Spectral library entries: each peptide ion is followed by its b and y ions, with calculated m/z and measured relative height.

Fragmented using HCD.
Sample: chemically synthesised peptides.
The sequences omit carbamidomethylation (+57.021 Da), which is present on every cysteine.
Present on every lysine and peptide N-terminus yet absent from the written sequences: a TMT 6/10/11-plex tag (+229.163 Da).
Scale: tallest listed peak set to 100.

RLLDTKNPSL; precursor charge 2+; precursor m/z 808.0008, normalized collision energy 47
219.13	9	y2
316.19	14	y3
386.27	68	b1
430.23	2	y4
499.36	11	b2
593.39	5	b6++
612.44	22	b3
650.41	9	b7++
698.94	2	b8++
727.47	100	b4
787.49	4	y5
828.51	16	b5
888.54	5	y6
1003.56	2	y7
1229.73	2	y9
1299.81	2	b7

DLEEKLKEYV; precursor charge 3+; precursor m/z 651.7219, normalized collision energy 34
118.09	3	y1
281.15	5	y2
345.20	100	b1
458.28	22	b2
537.32	28	b5++
587.32	38	b3
593.86	18	b6++
683.92	28	y7++
716.37	23	b4
748.44	11	y8++
767.45	18	y4
804.98	31	y9++
880.53	14	y5
1073.62	2	b5

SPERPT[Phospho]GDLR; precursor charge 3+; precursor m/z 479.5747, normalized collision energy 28
175.12	6	y1
288.20	100	y2
317.20	2	b1
350.20	14	b4++
369.66	2	y6++
398.73	2	b5++
460.25	11	y4
489.24	5	b6++
543.30	5	b3
575.26	79	b8++
631.80	3	b9++

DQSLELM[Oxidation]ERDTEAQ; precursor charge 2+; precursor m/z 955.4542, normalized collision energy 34
147.08	8	y1
218.11	7	y2
345.20	100	b1
473.26	35	b2
560.29	37	b3
673.37	38	b4
674.34	8	b9++
719.33	24	y6
731.86	8	b10++
802.41	87	b5
846.90	10	b12++
848.37	16	y7
882.42	6	b13++
915.50	66	b6
1062.53	6	b7
1191.58	3	b8
1237.54	2	y10
1437.65	3	y12
1692.79	3	b12

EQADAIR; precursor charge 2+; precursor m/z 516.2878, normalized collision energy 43
175.12	78	y1
288.20	5	y2
359.24	52	y3
487.27	24	b2
558.31	12	b3
673.34	100	b4
744.37	36	b5
857.46	7	b6

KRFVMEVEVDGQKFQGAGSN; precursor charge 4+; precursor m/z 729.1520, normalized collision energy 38
133.06	62	y1
220.09	25	y2
277.11	12	y3
348.15	3	y4
372.27	4	b2++
405.17	11	y5
417.25	8	b6+++
450.28	4	b7+++
493.29	25	b8+++
495.34	3	b4++
526.31	4	b9+++
560.86	7	b5++
564.66	19	b10+++
583.66	5	b11+++
625.38	48	b6++
674.91	24	b7++
739.43	100	b8++
745.44	65	b13+++
788.97	15	b9++
794.46	38	b14+++
837.14	36	b15+++
846.48	65	b10++
856.15	33	b16+++
874.99	15	b11++
879.83	8	b17+++
898.84	8	b18+++
939.02	15	b12++
1037.56	4	y8
1164.09	3	y19++
1249.75	5	b6

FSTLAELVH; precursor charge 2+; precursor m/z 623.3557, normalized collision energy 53
156.08	100	y1
255.15	4	y2
377.24	20	b1
464.27	26	b2
565.32	64	b3
678.40	42	b4
749.44	23	b5
878.48	6	b6

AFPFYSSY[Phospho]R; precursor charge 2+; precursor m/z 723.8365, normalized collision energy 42
175.12	32	y1
301.21	100	b1
418.15	7	y2
448.28	62	b2
505.18	7	y3
545.33	5	b3
592.21	12	y4
692.40	25	b4
755.28	11	y5
855.46	5	b5
902.34	8	y6
942.49	3	b6
999.40	23	y7
1029.52	1	b7
1146.47	5	y8

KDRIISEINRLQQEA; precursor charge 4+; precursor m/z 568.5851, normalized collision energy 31
219.10	7	y2
286.86	2	b3+++
324.55	1	b4+++
347.16	3	y3
351.73	6	b2++
391.26	2	b6+++
429.78	1	b3++
434.27	18	b7+++
471.97	8	b8+++
509.98	6	b9+++
562.01	19	b10+++
599.71	13	b11+++
642.39	76	b12+++
650.90	10	b7++
685.08	100	b13+++
707.45	2	b8++
728.10	57	b14+++
858.44	3	y7

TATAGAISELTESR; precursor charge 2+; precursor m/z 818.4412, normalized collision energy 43
175.12	54	y1
262.15	100	y2
331.22	64	b1
391.19	9	y3
402.26	45	b2
411.20	2	y7++
492.24	10	y4
503.30	37	b3
574.34	21	b4
605.33	29	y5
631.36	55	b5
702.40	86	b6
734.37	5	y6
815.48	22	b7
821.40	9	y7
902.51	11	b8
934.48	5	y8
1005.52	4	y9
1031.56	13	b9
1062.54	14	y10
1133.58	11	y11
1144.64	4	b10
1234.63	10	y12
1305.66	13	y13